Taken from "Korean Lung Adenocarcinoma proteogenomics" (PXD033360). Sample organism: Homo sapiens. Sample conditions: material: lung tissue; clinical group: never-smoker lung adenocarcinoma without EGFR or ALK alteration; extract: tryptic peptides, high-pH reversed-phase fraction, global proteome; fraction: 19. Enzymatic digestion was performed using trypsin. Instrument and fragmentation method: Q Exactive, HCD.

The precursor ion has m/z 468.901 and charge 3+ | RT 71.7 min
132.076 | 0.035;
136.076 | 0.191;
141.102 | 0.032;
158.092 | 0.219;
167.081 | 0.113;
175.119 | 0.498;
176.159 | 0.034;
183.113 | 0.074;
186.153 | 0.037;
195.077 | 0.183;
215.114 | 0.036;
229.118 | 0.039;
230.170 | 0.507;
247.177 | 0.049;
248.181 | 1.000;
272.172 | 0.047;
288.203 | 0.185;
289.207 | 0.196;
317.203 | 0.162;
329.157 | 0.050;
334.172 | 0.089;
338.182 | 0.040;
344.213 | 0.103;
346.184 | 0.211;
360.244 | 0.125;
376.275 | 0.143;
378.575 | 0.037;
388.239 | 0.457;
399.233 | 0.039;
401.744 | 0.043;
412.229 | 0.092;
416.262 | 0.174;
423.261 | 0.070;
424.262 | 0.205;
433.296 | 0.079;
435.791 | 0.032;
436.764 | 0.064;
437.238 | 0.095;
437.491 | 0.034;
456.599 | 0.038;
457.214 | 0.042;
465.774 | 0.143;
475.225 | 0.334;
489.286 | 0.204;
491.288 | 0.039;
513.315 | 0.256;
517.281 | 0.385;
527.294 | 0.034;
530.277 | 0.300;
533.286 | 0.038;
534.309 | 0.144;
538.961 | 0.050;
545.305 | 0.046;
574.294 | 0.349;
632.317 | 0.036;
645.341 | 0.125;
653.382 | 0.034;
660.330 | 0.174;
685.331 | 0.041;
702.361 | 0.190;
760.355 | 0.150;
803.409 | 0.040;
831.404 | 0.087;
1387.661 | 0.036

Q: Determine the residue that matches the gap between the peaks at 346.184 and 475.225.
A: The step is 129.041; glutamate (E) has residue mass 129.043 and matches it.

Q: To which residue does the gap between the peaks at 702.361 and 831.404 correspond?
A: A gap of 129.043 fits glutamate (E), residue mass 129.043.

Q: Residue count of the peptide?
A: Length: 11 residues.

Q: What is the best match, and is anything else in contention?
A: [TMT6plex]-SAEQGEVENGR (99%)

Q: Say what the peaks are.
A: y1 (175.119); y3 (346.184); y4 (475.225); y5 (574.294); y7 (760.355); b1 (317.203); b2 (388.239); b3 (517.281); b4 (645.341); b5 (702.361); b6 (831.404); y1-17 (158.092); y2-17 (215.114); y3-17 (329.157); y4-18 (457.214); b5-17 (685.331); a1 (289.207); a2 (360.244); a3 (489.286); a6 (803.409); internal EV (229.118); whole tag (230.170)